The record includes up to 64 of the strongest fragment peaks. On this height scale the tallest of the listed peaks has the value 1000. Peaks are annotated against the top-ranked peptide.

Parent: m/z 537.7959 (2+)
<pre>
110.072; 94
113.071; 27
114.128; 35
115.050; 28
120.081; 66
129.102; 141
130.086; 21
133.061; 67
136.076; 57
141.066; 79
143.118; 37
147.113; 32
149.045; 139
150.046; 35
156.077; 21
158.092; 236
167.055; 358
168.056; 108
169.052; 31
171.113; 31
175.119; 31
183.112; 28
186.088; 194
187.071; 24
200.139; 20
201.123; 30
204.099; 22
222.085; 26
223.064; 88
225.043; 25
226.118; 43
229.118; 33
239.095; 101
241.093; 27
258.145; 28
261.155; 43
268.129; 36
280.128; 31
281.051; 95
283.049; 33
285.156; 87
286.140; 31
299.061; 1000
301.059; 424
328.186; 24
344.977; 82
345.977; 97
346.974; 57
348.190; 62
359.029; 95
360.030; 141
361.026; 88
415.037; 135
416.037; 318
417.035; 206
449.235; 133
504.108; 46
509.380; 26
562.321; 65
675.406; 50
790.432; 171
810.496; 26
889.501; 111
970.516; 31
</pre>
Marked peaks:
147.113 y1 +K
261.155 y2 +N
348.190 y3 +S
449.235 y4 +T
562.321 y5 +I
675.406 y6 +L
790.432 y7 +D
889.501 y8 +V
186.088 b2 +NA
285.156 b3 +V
129.102 y1-H2O
130.086 y1-NH3
268.129 b3-NH3
158.092 a2
286.140 int(AVD)
328.186 int(VDL)
Ranked matches: {"NAVDLITSNK": "99%"}
Molecular formula: C45H79N13O17 | Calculated mass: 1073.5717 Da | Mass error: +5.2 ppm | Residues the ladder does not order: N1-A2

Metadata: The digestion used trypsin. The instrument was Q Exactive, and the fragmentation method was HCD.